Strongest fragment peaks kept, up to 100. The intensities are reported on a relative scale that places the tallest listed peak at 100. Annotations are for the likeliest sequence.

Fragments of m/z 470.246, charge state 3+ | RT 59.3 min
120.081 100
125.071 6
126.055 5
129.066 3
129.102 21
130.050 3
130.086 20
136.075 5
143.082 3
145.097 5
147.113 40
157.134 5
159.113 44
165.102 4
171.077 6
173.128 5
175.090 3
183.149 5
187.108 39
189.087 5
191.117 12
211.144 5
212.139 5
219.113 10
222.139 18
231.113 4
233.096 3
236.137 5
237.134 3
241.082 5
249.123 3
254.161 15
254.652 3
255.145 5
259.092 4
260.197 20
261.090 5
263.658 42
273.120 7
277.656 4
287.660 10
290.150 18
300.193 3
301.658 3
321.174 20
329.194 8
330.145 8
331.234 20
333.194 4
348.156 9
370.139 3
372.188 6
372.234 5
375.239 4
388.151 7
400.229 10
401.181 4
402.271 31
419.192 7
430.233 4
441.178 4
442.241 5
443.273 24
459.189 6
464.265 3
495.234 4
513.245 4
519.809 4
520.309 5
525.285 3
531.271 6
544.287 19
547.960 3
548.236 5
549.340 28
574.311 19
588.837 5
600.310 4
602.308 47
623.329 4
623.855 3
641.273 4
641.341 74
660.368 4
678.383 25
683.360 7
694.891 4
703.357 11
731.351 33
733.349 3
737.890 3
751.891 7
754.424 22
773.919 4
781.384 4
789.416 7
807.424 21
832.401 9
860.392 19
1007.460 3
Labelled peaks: 147.113 = y1 +K; 260.197 = y2 +I; 331.234 = y3 +A; 402.271 = y4 +A; 549.340 = y5 +F; 678.383 = y6 +E; 807.424 = y7 +E; 329.194 = b3 +ATR; 165.102 = b3²⁺; 400.229 = b4 +A; 236.137 = b5²⁺ +A; 602.308 = b6 +M; 301.658 = b6²⁺; 731.351 = b7 +E; 860.392 = b8 +E; 1007.460 = b9 +F; 129.102 = y1-H2O; 130.086 = y1-NH3; 660.368 = y6-H2O; 789.416 = y7-H2O; 495.234 = b9-H2O²⁺; 145.097 = a2; 372.234 = a4; 574.311 = a6; 703.357 = a7; 832.401 = a8; 290.150 = int(FAA); 330.145 = int(EFA-H2O); 348.156 = int(EFA); 419.192 = int(EFAA); 120.081 = F immonium
Hits:
1) ATRAAMEEFAAIK | very strong
Share of listed intensity explained: 49%; Bond coverage: 10 of 12; Source protein: SWI/SNF complex subunit SMARCC2 (LOC113499562, A0A7E5W5W6); Stretches of unproven order: A1-R3

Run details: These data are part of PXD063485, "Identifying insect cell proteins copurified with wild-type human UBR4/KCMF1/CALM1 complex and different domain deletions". The specimen is from Trichoplusia ni. Recorded for this sample: strain: High Five cells; material: purified recombinant human UBR4/KCMF1/CALM1 complex with copurified insect proteins; extract: HisTrap affinity and size-exclusion purification. The sample was digested using trypsin. Setup: Orbitrap Exploris 480, HCD.